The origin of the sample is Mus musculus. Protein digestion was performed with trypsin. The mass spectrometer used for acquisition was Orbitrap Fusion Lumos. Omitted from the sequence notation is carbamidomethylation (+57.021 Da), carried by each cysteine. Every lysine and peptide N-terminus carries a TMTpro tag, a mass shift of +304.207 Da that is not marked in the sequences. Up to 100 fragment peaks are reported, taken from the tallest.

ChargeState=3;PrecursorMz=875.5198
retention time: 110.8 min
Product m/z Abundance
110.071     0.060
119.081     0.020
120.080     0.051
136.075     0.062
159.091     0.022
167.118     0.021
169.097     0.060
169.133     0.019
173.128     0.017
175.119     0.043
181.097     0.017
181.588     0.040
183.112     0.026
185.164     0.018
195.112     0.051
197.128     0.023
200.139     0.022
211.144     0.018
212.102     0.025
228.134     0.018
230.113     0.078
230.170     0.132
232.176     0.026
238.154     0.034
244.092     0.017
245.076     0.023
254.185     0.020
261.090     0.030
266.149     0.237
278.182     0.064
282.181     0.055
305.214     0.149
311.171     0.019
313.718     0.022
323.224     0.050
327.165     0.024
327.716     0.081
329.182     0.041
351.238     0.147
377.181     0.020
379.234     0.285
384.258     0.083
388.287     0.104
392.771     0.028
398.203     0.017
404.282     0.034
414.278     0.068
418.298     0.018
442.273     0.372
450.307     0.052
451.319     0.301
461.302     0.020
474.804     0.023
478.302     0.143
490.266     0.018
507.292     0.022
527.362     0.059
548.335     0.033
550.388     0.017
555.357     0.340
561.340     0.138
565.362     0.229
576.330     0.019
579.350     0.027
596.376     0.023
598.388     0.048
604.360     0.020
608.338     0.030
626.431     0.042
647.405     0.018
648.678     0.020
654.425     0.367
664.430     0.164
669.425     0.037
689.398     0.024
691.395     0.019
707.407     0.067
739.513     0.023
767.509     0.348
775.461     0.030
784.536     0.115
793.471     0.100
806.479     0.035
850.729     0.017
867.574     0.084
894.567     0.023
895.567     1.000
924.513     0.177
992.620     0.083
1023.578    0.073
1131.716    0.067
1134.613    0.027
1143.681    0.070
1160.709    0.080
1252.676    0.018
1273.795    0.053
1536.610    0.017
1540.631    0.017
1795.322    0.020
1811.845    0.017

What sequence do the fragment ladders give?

The neutral mass calculated from the precursor m/z 875.5198 and charge 3+ is 2623.538 Da.

Take water plus a proton (19.018) as the start and read the y series from the C-terminus:
y1 451.319: +432.301 = K(+304.21)
y2 565.362: +114.043 = N
y3 664.430: +99.068 = V
y4 793.471: +129.041 = E
y5 924.513: +131.042 = M
y6 1023.578: +99.065 = V
y8 1252.676: +229.098 = a gap that may be Q + T (this step gives no order)
Delta mass, final y ion to intact peptide (MH+): 1371.87 = a gap (residues unknown)

Starting from a proton (1.007), the b series reads from the N-terminus:
b1 442.273: +441.266 = H with the terminal +304.21
b2 555.357: +113.084 = L/I
b3 654.425: +99.068 = V
b4 767.509: +113.084 = L/I
b5 895.567: +128.058 = Q
b6 992.620: +97.053 = P
b8 1160.709: +168.089 = a gap that may be A + P (this step gives no order)
b9 1273.795: +113.086 = L/I

Between the cleavages of b 1273.795 and y 1252.676, by the precursor mass: 99.08 = V

Partial sequence: HLVLQP[gap 168.089]LV[gap 229.098]VMEVNK. L is written for L/I.

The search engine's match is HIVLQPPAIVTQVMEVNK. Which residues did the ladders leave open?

The gap of 168.089 is PA, calculated 168.090.
The gap of 229.098 is TQ, calculated 229.106.
The whole peptide comes to 2623.538 Da, against 2623.538 measured.

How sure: very high
Fragment ions: 451.319 [y1], 565.362 [y2], 664.430 [y3], 793.471 [y4], 924.513 [y5], 1023.578 [y6], 1252.676 [y8], 442.273 [b1], 555.357 [b2], 278.182 [b2++], 654.425 [b3], 327.716 [b3++], 767.509 [b4], 384.258 [b4++], 895.567 [b5], 992.620 [b6], 1160.709 [b8], 1273.795 [b9], 548.335 [y2-NH3], 647.405 [y3-NH3], 775.461 [y4-H2O], 1134.613 [y7-NH3], 1143.681 [b8-NH3], 414.278 [a1], 527.362 [a2], 626.431 [a3], 739.513 [a4], 867.574 [a5], 167.118 [internal PP-CO], 169.097 [internal PA], 195.112 [internal PP], 200.139 [internal QV-CO], 212.102 [internal TQ-H2O], 228.134 [internal QV], 230.113 [internal TQ], 261.090 [internal ME], 266.149 [internal PPA], 282.181 [internal PAI], 311.171 [internal VTQ-H2O], 329.182 [internal VTQ], 379.234 [internal PPAI], 478.302 [internal PPAIV], 579.350 [internal PPAIVT], 110.071 [Imm-H], 305.214 [whole tag]